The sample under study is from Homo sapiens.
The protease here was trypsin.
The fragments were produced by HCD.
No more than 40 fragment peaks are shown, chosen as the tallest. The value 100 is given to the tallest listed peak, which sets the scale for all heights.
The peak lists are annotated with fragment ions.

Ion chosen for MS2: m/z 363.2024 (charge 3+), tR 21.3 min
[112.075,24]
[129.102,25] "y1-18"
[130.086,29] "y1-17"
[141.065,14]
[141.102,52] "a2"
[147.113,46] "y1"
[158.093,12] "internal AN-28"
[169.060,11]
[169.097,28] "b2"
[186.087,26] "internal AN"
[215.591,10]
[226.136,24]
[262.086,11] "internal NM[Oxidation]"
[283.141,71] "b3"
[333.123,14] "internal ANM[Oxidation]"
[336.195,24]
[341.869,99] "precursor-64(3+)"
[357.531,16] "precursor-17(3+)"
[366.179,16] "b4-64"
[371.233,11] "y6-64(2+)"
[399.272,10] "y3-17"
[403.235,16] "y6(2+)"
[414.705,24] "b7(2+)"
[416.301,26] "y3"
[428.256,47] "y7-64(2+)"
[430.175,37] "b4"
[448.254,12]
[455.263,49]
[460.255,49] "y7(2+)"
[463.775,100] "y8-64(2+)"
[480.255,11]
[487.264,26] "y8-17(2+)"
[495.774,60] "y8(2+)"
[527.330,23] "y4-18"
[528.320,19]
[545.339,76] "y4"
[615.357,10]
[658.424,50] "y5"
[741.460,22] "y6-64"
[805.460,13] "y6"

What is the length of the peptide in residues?
Number of residues: 9.

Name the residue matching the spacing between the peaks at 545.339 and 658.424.
Measured gap 113.085 versus residue mass 113.084: a match to leucine or isoleucine (L/I).

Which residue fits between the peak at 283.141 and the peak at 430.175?
The observed gap, 147.034, agrees with the residue mass of methionine (M) with oxidation, 147.035.

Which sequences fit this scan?
PANM[Oxidation]LERLK, 0.99

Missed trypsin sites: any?
Missed cleavage count: 1; located after R7.

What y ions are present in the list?
y1, y3, y4, y5, y6, y7 and y8.